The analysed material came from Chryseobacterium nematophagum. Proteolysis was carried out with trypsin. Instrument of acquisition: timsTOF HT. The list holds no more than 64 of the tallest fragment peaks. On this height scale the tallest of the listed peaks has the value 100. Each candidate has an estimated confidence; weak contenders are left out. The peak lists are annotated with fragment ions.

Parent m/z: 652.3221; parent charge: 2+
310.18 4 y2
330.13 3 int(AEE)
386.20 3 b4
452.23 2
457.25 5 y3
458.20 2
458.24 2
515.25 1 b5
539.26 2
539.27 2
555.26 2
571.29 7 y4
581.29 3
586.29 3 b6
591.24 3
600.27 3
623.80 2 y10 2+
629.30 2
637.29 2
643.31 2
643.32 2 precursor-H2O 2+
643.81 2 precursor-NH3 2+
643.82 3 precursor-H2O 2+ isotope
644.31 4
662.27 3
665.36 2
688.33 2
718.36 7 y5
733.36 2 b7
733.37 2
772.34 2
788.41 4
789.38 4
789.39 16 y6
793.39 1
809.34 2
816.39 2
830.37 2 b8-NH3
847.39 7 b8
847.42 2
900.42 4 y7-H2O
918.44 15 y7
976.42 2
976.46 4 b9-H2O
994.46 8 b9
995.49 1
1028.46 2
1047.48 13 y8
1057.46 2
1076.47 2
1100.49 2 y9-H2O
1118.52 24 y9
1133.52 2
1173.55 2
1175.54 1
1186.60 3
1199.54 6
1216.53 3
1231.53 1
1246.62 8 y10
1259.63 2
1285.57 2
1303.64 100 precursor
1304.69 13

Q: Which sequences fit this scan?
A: GKAEEAFNFYK (confident, 99%)